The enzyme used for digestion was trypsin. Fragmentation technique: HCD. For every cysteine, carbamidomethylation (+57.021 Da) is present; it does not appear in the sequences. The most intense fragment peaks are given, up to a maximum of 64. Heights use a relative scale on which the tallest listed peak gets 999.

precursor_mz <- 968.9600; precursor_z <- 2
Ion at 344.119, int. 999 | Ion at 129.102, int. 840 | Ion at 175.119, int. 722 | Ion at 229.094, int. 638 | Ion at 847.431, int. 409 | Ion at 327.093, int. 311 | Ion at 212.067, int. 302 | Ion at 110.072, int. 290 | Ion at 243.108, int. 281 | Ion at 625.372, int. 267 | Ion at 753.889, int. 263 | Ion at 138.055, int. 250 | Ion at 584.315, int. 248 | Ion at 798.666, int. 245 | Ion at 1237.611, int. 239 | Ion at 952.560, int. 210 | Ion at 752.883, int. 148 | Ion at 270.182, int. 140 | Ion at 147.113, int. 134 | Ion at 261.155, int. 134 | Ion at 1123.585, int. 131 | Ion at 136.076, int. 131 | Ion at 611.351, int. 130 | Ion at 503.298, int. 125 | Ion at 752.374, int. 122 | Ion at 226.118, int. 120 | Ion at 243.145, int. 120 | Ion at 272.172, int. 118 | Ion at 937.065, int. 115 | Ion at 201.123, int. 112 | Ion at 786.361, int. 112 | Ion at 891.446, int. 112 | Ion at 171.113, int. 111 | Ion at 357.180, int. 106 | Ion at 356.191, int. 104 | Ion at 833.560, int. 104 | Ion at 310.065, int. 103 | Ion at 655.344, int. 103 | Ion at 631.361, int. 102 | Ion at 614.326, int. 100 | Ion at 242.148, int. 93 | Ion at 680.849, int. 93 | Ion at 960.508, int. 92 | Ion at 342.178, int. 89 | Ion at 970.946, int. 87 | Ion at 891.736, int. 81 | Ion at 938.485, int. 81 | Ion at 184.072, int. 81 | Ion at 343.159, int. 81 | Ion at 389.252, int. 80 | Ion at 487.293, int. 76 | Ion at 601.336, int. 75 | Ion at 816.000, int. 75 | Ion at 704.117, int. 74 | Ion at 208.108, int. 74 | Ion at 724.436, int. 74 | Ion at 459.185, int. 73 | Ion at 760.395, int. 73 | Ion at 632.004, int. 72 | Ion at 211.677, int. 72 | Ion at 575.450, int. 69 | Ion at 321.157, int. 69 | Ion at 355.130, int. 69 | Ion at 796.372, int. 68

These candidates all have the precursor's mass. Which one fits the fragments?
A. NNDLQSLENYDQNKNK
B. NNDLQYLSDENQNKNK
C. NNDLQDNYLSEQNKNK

Option C, NNDLQDNYLSEQNKNK.

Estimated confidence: 0.90
Assigned peaks: 344.119 = b3, 129.102 = y1-H2O, 229.094 = b2, 847.431 = y7, 327.093 = b3-NH3, 212.067 = b2-NH3, 1237.611 = y10, 147.113 = y1, 261.155 = y2, 1123.585 = y9, 136.076 = immonium Y, 503.298 = y4, 243.145 = y2-H2O, 357.180 = DLQ internal, 631.361 = y5, 614.326 = y5-NH3, 960.508 = y8, 389.252 = y3, 459.185 = SEQN internal, 760.395 = y6